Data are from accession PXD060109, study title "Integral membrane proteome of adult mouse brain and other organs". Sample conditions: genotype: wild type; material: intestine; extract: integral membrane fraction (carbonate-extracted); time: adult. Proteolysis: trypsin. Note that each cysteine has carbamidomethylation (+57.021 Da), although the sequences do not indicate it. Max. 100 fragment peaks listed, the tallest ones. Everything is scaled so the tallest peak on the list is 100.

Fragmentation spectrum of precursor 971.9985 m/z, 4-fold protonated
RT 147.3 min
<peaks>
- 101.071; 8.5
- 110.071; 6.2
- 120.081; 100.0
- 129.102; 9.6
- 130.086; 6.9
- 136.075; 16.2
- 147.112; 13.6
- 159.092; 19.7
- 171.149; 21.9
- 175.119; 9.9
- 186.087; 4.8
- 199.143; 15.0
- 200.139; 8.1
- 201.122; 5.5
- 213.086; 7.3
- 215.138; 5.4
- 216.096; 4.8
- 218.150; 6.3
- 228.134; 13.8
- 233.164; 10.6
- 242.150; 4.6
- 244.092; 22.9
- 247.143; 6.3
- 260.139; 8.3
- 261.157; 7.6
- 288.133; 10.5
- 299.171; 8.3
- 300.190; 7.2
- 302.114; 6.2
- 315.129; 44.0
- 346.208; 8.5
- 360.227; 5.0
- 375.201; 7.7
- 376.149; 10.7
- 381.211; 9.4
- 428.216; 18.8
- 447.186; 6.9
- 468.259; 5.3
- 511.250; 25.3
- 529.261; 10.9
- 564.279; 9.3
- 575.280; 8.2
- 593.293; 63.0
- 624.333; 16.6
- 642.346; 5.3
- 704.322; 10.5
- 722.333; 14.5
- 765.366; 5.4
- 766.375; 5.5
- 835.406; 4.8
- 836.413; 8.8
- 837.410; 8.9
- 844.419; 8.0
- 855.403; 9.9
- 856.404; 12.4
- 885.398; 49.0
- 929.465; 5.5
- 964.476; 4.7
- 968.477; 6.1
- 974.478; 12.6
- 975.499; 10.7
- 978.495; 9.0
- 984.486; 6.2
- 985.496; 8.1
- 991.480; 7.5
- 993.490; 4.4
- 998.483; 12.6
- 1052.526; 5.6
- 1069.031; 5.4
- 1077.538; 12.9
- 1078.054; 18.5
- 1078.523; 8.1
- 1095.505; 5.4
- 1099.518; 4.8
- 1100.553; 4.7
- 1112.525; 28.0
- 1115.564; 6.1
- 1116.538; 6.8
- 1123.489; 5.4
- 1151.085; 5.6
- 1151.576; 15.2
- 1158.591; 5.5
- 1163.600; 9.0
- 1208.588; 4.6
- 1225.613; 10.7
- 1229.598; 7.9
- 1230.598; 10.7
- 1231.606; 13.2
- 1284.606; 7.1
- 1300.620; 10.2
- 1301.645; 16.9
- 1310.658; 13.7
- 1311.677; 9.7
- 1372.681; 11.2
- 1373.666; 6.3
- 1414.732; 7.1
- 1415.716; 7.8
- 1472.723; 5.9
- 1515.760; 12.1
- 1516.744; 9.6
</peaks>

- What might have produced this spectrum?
  VVTWTEQFPYAHPLWLGQFIVFLNIYEPDYAK
Confidence: near certain

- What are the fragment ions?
  Q immonium at 101.071, H immonium at 110.071, F immonium at 120.081, y_1-H2O at 129.102, y_1-NH3 at 130.086, Y immonium at 136.075, y_1 at 147.112, W immonium at 159.092, a_2 at 171.149, internal-GQ at 186.087, b_2 at 199.143, y_2-H2O at 200.139, y_2-NH3 at 201.122, internal-PD at 213.086, y_2 at 218.150, internal-LN at 228.134, internal-VF at 247.143, internal-TW-CO at 260.139, internal-TW at 288.133, internal-LGQ at 299.171, b_3 at 300.190, internal-FIV at 360.227, internal-FLN at 375.201, internal-PDY at 376.149, y_3 at 381.211, internal-PDYA at 447.186, b_4-H2O at 468.259, y_5-H2O at 575.280, y_5 at 593.293, y_6-H2O at 704.322, y_6 at 722.333, b_7 at 844.419, y_7 at 885.398, b_8-NH3 at 974.478, b_8 at 991.480, y_8 at 998.483, b_18-NH3++ at 1069.031, b_18++ at 1077.538, y_9-NH3 at 1095.505, y_9 at 1112.525, b_19++ at 1151.085, y_10-NH3 at 1208.588, y_10 at 1225.613, y_30+++ at 1229.598, y_11 at 1372.681

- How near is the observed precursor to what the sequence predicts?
  Since the calculated m/z is 971.9986, the error works out to -0.1 ppm.

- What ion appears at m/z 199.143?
  The identity of the m/z 199.143 peak is b_2: the first 2 residues (VV), charge 1+.